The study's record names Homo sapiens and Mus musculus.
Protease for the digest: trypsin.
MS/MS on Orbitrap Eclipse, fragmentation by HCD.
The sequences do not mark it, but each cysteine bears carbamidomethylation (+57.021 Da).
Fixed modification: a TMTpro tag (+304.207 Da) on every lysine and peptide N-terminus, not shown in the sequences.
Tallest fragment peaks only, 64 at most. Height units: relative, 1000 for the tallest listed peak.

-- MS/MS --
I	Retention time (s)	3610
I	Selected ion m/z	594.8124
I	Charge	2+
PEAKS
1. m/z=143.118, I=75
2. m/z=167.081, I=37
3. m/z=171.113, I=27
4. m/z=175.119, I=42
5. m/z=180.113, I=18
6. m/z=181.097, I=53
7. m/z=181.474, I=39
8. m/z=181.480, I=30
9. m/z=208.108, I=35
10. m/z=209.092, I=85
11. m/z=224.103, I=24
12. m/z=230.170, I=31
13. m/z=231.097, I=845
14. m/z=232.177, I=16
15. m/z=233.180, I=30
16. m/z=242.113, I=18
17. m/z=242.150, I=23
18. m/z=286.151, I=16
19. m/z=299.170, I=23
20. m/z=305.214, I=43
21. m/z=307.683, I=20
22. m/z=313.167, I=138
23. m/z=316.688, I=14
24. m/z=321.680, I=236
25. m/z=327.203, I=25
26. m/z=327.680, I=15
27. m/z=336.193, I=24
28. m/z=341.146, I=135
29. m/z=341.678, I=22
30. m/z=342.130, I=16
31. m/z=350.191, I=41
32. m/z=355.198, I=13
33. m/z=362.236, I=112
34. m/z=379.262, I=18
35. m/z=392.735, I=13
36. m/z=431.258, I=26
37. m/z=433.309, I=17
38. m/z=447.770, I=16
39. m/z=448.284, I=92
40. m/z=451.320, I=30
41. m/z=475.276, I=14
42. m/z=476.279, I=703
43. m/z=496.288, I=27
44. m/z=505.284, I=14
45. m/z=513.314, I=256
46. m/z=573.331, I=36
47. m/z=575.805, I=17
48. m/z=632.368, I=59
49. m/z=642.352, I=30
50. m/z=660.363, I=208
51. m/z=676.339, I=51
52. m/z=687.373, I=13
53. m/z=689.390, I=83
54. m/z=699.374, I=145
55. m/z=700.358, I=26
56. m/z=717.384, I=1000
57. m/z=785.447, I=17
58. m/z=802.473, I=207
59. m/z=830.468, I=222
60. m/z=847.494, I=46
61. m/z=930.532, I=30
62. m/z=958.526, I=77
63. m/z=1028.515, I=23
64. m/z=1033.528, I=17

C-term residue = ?
Aspartate, i.e. D.

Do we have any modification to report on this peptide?
None to report.

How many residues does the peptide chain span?
9 residues long.

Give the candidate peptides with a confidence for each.
GNPSGIQPD
Conf.: high, 99%

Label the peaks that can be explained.
y2+ +PD = 231.097, b1+ +G = 362.236, b2+ +N = 476.279, b3+ +P = 573.331, b4+ +S = 660.363, b5+ +G = 717.384, b6+ +I = 830.468, b7+ +Q = 958.526, y3-H2O+ = 341.146, y3-NH3+ = 342.130, b4-H2O+ = 642.352, b5-H2O+ = 699.374, b5-NH3+ = 700.358, a2+ = 448.284, a4+ = 632.368, a5+ = 689.390, a6+ = 802.473, a7+ = 930.532, int GI-CO = 143.118, int GI = 171.113, int PSG-H2O = 224.103, int PSG = 242.113, int IQ = 242.150, int GIQ = 299.170, int PSGI = 355.198, intact tag = 305.214

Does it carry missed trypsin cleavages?
None were missed.

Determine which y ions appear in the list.
y2.

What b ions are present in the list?
b1, b2, b3, b4, b5, b6 and b7.

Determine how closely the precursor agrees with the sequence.
Calculated m/z: 594.8126; error: -0.4 ppm.